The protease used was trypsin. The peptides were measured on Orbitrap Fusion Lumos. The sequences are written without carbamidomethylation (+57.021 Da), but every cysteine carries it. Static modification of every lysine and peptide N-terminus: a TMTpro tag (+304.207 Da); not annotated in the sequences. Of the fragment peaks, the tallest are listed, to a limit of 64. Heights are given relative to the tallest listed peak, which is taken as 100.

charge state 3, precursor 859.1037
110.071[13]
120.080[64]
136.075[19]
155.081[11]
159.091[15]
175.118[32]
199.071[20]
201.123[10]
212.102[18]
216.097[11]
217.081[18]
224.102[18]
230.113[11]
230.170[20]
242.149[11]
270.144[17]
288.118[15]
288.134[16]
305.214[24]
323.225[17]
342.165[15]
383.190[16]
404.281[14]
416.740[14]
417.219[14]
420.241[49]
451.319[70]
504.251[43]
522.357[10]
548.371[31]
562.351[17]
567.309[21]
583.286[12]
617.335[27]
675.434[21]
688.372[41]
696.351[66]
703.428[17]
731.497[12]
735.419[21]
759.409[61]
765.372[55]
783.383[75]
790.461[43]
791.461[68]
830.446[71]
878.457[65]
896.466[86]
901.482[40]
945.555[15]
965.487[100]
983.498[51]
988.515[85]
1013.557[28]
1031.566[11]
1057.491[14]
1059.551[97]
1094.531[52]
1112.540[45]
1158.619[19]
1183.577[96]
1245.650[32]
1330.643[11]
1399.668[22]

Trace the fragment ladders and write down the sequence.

The neutral mass of the precursor (m/z 859.1037, 3+) is 2574.289 Da.

y series | from C-terminus | start H2O + H+ (19.018):
y1 175.118: +156.100 = R
y3 417.219: +242.101 = a gap (could be N + Q, in either order)
y4 504.251: +87.032 = S
y5 617.335: +113.084 = L/I
y6 688.372: +71.037 = A
y7 759.409: +71.037 = A
y8 830.446: +71.037 = A
y9 901.482: +71.036 = A
y10 988.515: +87.033 = S
y11 1059.551: +71.036 = A
y12 1158.619: +99.068 = V
y13 1245.650: +87.031 = S
Gap between the last y ion and the whole peptide (MH+): 1329.65 = an open gap

With a proton (1.007) as the starting point, the b ladder from the N-terminus reads:
b1 420.241: +419.234 = maybe D, after taking off the terminal +304.21
b2 567.309: +147.068 = F
b3 696.351: +129.042 = E
b4 783.383: +87.032 = S
b5 896.466: +113.083 = L/I
b6 983.498: +87.032 = S
b7 1112.540: +129.042 = E
b8 1183.577: +71.037 = A
b9 1330.643: +147.066 = F

From these steps alone: <419.234>FESLSEAFSVASAAAALS<242.101>R. L stands for leucine or isoleucine, which have the same mass.

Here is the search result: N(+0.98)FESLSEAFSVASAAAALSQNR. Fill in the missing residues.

419.234 Da is (+304.21)-N(+0.98), whose residues add up to 419.234.
242.101 Da is QN, whose residues add up to 242.102.
Whole peptide: calculated 2574.289 Da, measured 2574.289.

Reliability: 99%
Annotated peaks: Imm-F = 120.080, y_1 = 175.118, internal ES-H2O = 199.071, internal SL = 201.123, internal ASA-H2O = 212.102, internal SQ = 216.097, internal ES = 217.081, internal ASA = 230.113, internal SEA = 288.118, cleaved tag = 305.214, y_3 = 417.219, b_1 = 420.241, y_4 = 504.251, b_2 = 567.309, y_5 = 617.335, y_6 = 688.372, b_3 = 696.351, y_7 = 759.409, b_4-H2O = 765.372, b_4 = 783.383, y_8 = 830.446, b_5-H2O = 878.457, b_5 = 896.466, y_9 = 901.482, b_6-H2O = 965.487, b_6 = 983.498, y_10 = 988.515, y_11 = 1059.551, b_7-H2O = 1094.531, b_7 = 1112.540, y_12 = 1158.619, b_8 = 1183.577, y_13 = 1245.650, b_9 = 1330.643, b_10-H2O = 1399.668